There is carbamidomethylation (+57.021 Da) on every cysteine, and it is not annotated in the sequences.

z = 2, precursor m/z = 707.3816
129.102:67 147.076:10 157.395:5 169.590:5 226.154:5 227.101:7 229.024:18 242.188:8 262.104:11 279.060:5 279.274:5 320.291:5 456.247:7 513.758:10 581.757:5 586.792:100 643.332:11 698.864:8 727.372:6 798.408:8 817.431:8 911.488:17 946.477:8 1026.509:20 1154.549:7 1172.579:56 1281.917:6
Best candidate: KIPEEKDKALDQ 0.98
Elemental formula: C61H104N16O22; Calculated monoisotopic mass: 1412.7511 Da; Error: -1.7 ppm; Cleavages seen: 6 of 11; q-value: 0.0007; Residues the ladder does not order: P3-E4, K6-L10
Peak annotations:
129.102 67 unknown
147.076 10 y1
157.395 5 unknown
169.590 5 unknown
226.154 5 unknown
227.101 7 int PE
229.024 18 unknown
242.188 8 b2
262.104 11 y2
279.060 5 unknown
279.274 5 unknown
320.291 5 unknown
456.247 7 unknown
513.758 10 unknown
581.757 5 unknown
586.792 100 y10^2
643.332 11 y11^2
698.864 8 precursor-NH3^2
727.372 6 unknown
798.408 8 unknown
817.431 8 y7
911.488 17 unknown
946.477 8 y8
1026.509 20 unknown
1154.549 7 y10-H2O
1172.579 56 y10
1281.917 6 unknown

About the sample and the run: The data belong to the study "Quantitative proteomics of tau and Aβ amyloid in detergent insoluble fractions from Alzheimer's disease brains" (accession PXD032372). This one is from Homo sapiens. Conditions of this sample: material: frontal cortex; clinical group: Alzheimer's disease. The proteins had been digested by Lys-N. MS2 spectra: HCD, acquired on Orbitrap Eclipse.